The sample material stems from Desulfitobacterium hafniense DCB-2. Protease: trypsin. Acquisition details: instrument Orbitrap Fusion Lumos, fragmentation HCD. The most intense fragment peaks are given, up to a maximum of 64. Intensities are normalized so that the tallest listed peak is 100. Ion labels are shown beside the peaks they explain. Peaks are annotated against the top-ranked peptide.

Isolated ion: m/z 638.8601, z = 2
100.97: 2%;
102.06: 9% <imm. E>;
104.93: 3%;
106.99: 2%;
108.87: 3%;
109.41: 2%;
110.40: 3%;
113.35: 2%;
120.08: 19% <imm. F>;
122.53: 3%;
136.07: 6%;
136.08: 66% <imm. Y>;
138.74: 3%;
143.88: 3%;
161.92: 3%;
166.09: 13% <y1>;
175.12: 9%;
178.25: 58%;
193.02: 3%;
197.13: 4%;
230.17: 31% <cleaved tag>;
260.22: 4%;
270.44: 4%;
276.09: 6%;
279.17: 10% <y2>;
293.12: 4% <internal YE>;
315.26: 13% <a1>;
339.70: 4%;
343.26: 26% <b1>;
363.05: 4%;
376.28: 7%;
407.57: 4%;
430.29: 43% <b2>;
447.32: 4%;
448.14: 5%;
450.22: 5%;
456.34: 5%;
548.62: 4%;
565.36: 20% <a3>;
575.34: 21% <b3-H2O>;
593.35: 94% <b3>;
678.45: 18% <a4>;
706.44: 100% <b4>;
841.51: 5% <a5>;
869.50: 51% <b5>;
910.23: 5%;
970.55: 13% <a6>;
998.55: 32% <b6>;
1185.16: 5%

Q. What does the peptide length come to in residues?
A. A total of 8 residues.

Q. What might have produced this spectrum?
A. (tmt)-ISYIYEIF
How sure: 99%
Runners-up: n/a

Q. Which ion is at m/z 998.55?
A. mz=998.55; ion=b6; description=the first 6 residues (ISYIYE), charge 1+

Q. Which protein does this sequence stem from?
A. 60 kDa chaperonin (Dhaf_0740, B8FW18), residues 225 to 232.

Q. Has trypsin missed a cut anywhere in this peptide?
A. It has none.

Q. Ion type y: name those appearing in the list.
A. y1 and y2.